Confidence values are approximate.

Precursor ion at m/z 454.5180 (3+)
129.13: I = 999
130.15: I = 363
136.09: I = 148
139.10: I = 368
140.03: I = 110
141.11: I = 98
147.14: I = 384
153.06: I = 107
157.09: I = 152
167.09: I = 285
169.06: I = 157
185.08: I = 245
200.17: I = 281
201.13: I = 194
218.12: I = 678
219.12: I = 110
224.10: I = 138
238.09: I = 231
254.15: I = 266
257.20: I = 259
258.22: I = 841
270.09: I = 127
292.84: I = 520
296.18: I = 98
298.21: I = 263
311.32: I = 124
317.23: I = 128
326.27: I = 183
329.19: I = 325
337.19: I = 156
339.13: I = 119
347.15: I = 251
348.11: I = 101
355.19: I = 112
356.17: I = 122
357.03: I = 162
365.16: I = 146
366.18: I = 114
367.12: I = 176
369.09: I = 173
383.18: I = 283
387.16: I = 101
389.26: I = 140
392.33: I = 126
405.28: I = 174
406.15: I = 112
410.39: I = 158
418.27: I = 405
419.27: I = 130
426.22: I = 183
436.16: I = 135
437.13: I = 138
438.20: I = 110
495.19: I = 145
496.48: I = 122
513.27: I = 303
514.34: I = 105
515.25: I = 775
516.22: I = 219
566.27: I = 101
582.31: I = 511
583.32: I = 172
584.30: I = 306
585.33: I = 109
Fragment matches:
m/z 147.14: y1 +K
m/z 218.12: y2 +A
m/z 347.15: y3 +E
m/z 418.27: y4 +A
m/z 515.25: y5 +P
m/z 258.22: y5++
m/z 129.13: y1-H2O
m/z 292.84: y6-H3PO4++
m/z 167.09: b2-H3PO4
m/z 383.18: b4-H3PO4
m/z 582.31: b6-H3PO4
m/z 419.27: y4 13C
m/z 516.22: y5 13C
m/z 583.32: b6-H3PO4 13C
Peptide matches:
1. S(+79.97)PSEAKS(+79.97)PAEAK | 75%
2. SPS(+79.97)EAKS(+79.97)PAEAK | 20%
These differ only in where the modification sits.
Protein match: Neurofilament heavy polypeptide (Nefh, P19246); Organism: Mus musculus; Precursor neutral mass: 1360.532 Da

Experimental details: Organism(s): Mus musculus. Instrument used: Orbitrap Fusion Lumos. Fragment m/z values are accurate only to about 0.5.